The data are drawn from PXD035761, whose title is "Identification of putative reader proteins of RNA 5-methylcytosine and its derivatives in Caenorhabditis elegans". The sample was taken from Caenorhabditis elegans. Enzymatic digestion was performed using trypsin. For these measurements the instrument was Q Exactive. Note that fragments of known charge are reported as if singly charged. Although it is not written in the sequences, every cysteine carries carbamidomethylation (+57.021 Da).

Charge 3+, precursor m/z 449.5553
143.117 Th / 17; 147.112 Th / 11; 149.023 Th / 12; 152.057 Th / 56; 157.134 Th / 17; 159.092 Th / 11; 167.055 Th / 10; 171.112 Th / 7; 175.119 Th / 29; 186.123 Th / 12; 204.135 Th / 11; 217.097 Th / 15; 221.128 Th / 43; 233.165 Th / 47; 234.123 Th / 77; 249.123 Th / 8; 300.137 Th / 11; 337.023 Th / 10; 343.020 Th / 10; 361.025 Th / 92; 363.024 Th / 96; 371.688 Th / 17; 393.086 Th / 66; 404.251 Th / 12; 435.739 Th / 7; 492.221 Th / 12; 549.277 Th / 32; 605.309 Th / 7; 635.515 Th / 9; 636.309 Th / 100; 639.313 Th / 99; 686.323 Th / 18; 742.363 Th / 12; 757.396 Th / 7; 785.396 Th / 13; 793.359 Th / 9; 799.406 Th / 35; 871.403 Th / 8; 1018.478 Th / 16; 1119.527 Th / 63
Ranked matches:
#1 GGITFEHLCQGK, confident, 99%
Modified residues: only the fixed ones
Calculated monoisotopic mass: 1345.6449 Da
Backbone bonds with an ion: 8 of 11
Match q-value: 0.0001
From protein: DFDF domain-containing protein (edc-3, Q21740)
Protein positions: 507-518
Ions assigned: y1 = 147.112, y2 = 204.135, y4 = 492.221, y5 = 605.309, y6^2+ = 371.688, y7 = 871.403, y8 = 1018.478, y9 = 1119.527, y2-H2O = 186.123, y11-H2O^2+ = 636.309